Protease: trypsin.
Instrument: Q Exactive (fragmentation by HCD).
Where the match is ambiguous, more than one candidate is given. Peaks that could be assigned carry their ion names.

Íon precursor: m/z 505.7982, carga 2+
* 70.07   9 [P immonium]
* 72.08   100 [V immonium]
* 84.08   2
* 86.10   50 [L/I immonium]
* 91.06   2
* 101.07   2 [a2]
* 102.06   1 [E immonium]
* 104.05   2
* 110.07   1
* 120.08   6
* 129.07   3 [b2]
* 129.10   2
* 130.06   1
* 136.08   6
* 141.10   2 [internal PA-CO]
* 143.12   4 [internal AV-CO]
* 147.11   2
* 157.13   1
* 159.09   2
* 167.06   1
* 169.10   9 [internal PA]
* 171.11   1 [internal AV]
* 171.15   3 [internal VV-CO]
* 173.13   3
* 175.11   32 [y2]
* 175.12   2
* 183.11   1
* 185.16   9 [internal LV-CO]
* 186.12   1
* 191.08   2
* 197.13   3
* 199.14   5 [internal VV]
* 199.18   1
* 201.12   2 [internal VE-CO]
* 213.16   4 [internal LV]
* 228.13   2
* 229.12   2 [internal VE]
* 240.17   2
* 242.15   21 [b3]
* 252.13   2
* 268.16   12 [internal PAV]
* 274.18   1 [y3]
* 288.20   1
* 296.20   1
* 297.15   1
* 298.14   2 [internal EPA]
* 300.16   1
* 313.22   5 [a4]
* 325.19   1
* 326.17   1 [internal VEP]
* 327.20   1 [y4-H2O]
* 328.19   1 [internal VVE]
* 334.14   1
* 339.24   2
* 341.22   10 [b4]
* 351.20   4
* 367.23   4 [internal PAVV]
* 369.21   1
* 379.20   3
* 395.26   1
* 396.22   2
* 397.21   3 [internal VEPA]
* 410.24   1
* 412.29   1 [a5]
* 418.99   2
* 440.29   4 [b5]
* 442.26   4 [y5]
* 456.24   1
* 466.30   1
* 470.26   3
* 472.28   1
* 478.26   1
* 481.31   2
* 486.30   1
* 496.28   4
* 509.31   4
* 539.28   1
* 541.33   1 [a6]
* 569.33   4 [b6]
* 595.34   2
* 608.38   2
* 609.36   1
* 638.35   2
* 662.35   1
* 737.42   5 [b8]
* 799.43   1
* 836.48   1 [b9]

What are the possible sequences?
GALVVEPAVVG
Posterior probability: 99%

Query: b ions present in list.
b2, b3, b4, b5, b6, b8 and b9.

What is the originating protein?
Proline dehydrogenase, beta subunit (COPRO5265_1206, B5Y9R7, Coprothermobacter proteolyticus), residues 378 to 388.